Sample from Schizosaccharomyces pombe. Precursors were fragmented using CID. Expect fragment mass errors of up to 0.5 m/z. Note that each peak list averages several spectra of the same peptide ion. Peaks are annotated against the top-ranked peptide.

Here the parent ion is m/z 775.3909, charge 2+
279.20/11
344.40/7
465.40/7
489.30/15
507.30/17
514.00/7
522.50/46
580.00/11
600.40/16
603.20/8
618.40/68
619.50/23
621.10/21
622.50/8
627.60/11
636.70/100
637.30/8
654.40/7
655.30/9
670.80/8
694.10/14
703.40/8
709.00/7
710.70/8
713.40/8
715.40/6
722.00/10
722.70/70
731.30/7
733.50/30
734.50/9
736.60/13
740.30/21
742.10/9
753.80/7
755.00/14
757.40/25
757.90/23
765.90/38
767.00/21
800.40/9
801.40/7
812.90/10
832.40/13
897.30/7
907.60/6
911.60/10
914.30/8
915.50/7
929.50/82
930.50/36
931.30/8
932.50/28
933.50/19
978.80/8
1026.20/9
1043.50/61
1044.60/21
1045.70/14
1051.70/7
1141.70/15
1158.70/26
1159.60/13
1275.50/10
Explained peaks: 618.40 is y5 | 733.50 is y6 | 832.40 is y7 | 929.50 is y8 | 465.40 is y8++ | 1043.50 is y9 | 522.50 is y9++ | 1158.70 is y10 | 580.00 is y10++ | 636.70 is y11++ | 694.10 is y12++ | 279.20 is b2 | 507.30 is b4 | 621.10 is b5 | 932.50 is b8 | 1275.50 is b11 | 600.40 is y5-H2O | 715.40 is y6-H2O | 911.60 is y8-H2O | 603.20 is b5-H2O | 800.40 is b7-NH3 | 914.30 is b8-H2O | 489.30 is y4 or b4-H2O | 765.90 is p-H2O++ | 619.50 is y5 isotope | 734.50 is y6 isotope | 930.50 is y8 isotope | 933.50 is b8 isotope | 1044.60 is y9 isotope | 1159.60 is y10 isotope
Assignment: YDIDNPVDETIKK (near certain, 99%)
Elemental formula: C68H108N16O25
Theoretical neutral mass: 1548.7672 Da
Matched intensity: 65%
Bonds covered: 9 of 12
From protein: rRNA biogenesis protein rrp5 (rrp5, O74835)
Protein's organism: Schizosaccharomyces pombe
Order not shown by the fragments: E9-I11